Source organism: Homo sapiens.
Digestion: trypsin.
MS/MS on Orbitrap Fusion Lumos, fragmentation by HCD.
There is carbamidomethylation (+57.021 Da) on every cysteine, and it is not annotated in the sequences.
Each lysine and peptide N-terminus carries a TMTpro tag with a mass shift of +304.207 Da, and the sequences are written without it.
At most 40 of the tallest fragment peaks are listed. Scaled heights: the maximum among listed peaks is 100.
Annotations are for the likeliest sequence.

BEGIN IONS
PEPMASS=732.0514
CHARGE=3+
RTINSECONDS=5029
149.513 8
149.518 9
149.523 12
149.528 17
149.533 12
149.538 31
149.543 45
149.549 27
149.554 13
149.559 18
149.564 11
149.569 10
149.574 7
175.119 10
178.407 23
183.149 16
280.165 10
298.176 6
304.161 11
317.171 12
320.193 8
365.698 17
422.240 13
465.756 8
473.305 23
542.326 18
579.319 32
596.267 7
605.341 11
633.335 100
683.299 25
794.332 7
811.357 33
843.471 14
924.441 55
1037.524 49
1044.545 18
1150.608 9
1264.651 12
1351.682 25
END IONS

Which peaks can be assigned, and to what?
175.12 (y1+); 280.17 (int PLS-H2O); 298.18 (int PLS); 304.16 (y2+); 473.31 (b2+); 596.27 (y4+); 605.34 (a3+); 633.34 (b3+); 683.30 (y5+); 794.33 (y6-NH3+); 811.36 (y6+); 843.47 (b5+); 924.44 (y7+); 1037.52 (y8+); 1044.55 (b7+); 1150.61 (y9+); 1264.65 (y10+); 1351.68 (y11+)

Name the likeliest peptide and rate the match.
PACPLSNLLLQSYEER
Posterior probability: 90%

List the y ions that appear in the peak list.
y1, y2, y4, y5, y6, y7, y8, y9, y10 and y11.